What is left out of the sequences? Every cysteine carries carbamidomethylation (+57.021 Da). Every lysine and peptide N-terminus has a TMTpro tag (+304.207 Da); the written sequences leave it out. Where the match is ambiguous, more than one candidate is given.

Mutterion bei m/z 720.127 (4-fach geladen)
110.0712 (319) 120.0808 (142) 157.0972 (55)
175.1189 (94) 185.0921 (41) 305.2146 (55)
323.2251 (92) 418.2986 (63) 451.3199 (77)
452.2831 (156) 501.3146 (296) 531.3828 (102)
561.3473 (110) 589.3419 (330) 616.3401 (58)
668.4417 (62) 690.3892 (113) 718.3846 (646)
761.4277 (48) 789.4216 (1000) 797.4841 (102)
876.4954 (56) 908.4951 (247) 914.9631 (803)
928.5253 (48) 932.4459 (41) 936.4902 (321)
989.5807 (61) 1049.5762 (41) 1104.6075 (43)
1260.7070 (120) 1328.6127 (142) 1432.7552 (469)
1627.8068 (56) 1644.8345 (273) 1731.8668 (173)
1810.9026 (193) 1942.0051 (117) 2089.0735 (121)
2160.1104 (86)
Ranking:
1) FHEAFIPSPDGDRDIFIDGVVAR - confident
Calculated monoisotopic mass: 2876.4782 Da | Intensity explained: 90% | Protein's organism: Rattus norvegicus
Ions assigned: 110.0712 [Imm-H], 120.0808 [Imm-F], 157.0972 [internal GV], 175.1189 [y1], 185.0921 [internal PS], 305.2146 [intact tag], 452.2831 [b1], 501.3146 [y5], 561.3473 [a2], 589.3419 [b2], 616.3401 [y6], 690.3892 [a3], 718.3846 [b3], 761.4277 [a4], 789.4216 [b4], 876.4954 [y8], 908.4951 [a5], 914.9631 [y17^2], 936.4902 [b5], 989.5807 [y9], 1049.5762 [b6], 1104.6075 [y10], 1260.7070 [y11], 1432.7552 [y13], 1627.8068 [y15-NH3], 1644.8345 [y15], 1731.8668 [y16], 1810.9026 [y17-H2O], 1942.0051 [y18], 2089.0735 [y19], 2160.1104 [y20]

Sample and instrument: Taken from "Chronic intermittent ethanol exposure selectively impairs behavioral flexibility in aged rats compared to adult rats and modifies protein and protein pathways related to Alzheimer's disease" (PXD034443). Source species: Rattus norvegicus. Sample details: material: hippocampus; time: aged (70 weeks old at start); tmt mix: ethanol gavage and water gavage rats; fraction: 1. The protease used was trypsin. Note that the instrument was Q Exactive HF.